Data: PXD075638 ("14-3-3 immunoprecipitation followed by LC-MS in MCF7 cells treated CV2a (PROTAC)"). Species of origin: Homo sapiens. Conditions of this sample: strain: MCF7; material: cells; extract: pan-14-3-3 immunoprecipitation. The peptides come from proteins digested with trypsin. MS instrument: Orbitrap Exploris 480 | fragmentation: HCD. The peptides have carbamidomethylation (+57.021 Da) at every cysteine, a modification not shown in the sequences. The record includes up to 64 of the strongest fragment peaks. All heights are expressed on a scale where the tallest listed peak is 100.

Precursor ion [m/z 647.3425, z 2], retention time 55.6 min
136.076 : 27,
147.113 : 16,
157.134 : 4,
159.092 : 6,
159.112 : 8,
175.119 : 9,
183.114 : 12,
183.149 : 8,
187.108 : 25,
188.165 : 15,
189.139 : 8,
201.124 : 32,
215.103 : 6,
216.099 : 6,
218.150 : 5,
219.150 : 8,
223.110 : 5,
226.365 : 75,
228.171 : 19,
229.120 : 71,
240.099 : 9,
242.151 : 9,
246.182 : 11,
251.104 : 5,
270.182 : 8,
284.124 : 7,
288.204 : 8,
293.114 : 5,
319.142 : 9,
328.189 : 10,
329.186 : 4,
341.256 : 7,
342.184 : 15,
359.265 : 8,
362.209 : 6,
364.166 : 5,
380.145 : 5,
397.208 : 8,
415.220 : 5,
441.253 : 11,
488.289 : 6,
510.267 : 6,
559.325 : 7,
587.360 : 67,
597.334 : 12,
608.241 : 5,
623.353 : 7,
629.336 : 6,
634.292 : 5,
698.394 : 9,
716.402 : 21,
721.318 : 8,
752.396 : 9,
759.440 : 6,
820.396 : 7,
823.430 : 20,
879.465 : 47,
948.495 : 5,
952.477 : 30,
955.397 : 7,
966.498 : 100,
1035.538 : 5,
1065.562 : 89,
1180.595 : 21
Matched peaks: y1+ +K (147.11), y2+ +V (246.18), y3+ +I (359.27), y5+ +PM (587.36), y6+ +E (716.40), y7+ +Y (879.47), y8+ +S (966.50), y9+ +V (1065.56), y10+ +D (1180.60), b2+ +LD (229.12), b3+ +V (328.19), b4+ +S (415.22), y2-H2O+ (228.17), y3-H2O+ (341.26), y6-H2O+ (698.39), y8-H2O+ (948.50), b4-H2O+ (397.21), a2+ (201.12), internal VS-CO (159.11), internal VS (187.11), internal DV (215.10), internal SY-CO (223.11), internal SY (251.10), internal YE (293.11), internal PMI (342.18), internal SYE (380.15), internal PMIV (441.25), Imm-Y (136.08)
Rank 1: LDVSYEPMIVK (prob. 99%)
Mods: none | Molecular formula: C59H96N12O18S | Error: +1.4 ppm | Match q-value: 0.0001 | Protein: E3 ubiquitin-protein ligase MYCBP2 (MYCBP2, O75592) | Taxon: Homo sapiens | Precursor neutral mass: 1292.670 Da | Order taken from the database: P7-M8